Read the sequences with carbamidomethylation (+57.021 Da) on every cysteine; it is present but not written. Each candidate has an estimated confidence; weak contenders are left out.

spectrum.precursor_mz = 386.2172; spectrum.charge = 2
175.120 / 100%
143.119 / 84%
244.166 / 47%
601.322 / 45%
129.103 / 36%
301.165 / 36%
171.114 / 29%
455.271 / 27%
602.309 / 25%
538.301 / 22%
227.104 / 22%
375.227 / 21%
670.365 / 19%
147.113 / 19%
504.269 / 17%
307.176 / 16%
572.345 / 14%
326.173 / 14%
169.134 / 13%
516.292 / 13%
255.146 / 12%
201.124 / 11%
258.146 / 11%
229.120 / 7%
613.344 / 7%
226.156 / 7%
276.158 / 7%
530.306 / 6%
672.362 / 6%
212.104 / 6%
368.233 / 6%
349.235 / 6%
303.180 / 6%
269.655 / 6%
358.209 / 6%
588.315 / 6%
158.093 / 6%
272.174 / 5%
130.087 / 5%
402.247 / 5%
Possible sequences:
* VAPEVEK	99%
PTMs: none
Elemental formula: C34H58N8O12
Mass error: +3.1 ppm
Matched intensity: 44%
Backbone bonds with an ion: 6 of 6
Ion assignments:
147.113: y1
276.158: y2
375.227: y3
504.269: y4
601.322: y5
301.165: y5^2
672.362: y6
171.114: b2
129.103: y1-H2O
130.087: y1-NH3
258.146: y2-H2O
143.119: a2
326.173: internal PEV

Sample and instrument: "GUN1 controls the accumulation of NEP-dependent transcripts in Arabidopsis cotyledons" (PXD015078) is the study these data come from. The origin of the sample is Arabidopsis thaliana. The sample: strain: Col-0; genotype: wild type; material: seedlings (cotyledons); treatment: none (no lincomycin); time: 6 days after sowing; extract: soluble protein fraction. The protease here was trypsin. For these measurements the instrument was Q Exactive.